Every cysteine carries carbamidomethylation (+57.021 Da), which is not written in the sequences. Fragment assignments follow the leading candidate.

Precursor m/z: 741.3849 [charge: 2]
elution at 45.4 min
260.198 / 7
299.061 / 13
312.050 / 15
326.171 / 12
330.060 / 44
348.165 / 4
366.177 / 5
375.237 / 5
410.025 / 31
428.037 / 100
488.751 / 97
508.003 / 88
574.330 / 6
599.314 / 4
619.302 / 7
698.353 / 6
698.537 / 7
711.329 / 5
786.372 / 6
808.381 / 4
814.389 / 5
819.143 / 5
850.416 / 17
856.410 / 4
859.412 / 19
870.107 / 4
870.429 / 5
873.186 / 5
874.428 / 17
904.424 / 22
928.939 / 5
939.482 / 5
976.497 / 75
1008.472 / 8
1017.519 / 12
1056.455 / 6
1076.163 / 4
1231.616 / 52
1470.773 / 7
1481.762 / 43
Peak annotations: 348.165 b3-H2O, 366.177 b3, 375.237 y3, 619.302 y5, 1017.519 y9, 1231.616 y11, 1481.762 prec
Proposed sequence: HLDVLVADEDLSR [90%]
Modified residues: none
Chemical formula: C63H104N18O23
Calculated monoisotopic mass: 1480.7522 Da
Explained intensity: 16%
Bond coverage: 5 of 12
Measured neutral mass: 1480.755 Da

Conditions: Runs appear to be phosphoproteomic analyses (HAMMOC phosphopeptide enrichment) of Klebsiella pneumoniae and a magA-related sample. Enzyme used for proteolysis: trypsin.